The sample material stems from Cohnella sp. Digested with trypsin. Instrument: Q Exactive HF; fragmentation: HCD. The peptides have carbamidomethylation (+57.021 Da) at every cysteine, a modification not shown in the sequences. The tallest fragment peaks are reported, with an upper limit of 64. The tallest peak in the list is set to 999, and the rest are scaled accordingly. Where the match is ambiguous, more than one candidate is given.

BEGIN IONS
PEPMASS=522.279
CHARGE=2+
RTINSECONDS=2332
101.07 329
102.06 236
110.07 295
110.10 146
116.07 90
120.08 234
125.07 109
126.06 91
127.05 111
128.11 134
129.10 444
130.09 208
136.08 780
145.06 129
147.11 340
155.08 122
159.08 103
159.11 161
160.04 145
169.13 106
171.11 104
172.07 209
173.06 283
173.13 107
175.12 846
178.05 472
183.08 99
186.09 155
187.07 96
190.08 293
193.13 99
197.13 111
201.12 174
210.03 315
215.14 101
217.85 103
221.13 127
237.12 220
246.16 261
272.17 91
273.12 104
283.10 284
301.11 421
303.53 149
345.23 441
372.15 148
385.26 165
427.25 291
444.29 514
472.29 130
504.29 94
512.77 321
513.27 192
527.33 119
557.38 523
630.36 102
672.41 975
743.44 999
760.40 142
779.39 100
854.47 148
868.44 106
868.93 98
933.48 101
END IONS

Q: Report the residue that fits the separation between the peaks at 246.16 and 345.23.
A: The match is valine (V): gap 99.07, residue mass 99.07.

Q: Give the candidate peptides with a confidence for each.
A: DGQADLVVAR [99%]

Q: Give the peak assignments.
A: Q immonium 101.07 | a2 145.06 | AD-CO internal 159.08 | VA internal 171.11 | b2 173.06 | y1 175.12 | GQ internal 186.09 | AD internal 187.07 | y2 246.16 | a3 273.12 | b3-H2O 283.10 | b3 301.11 | y3 345.23 | b4 372.15 | y8-H2O++ 427.25 | y4 444.29 | precursor-H2O++ 513.27 | y5 557.38 | y6 672.41 | y7 743.44 | y8-NH3 854.47

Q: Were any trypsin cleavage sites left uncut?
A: Zero missed sites.

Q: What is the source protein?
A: Diaminopimelate decarboxylase (lysA, A0A3D9I082, Cohnella phaseoli), residues 411 to 420; it is shared, with other genes numbering 1.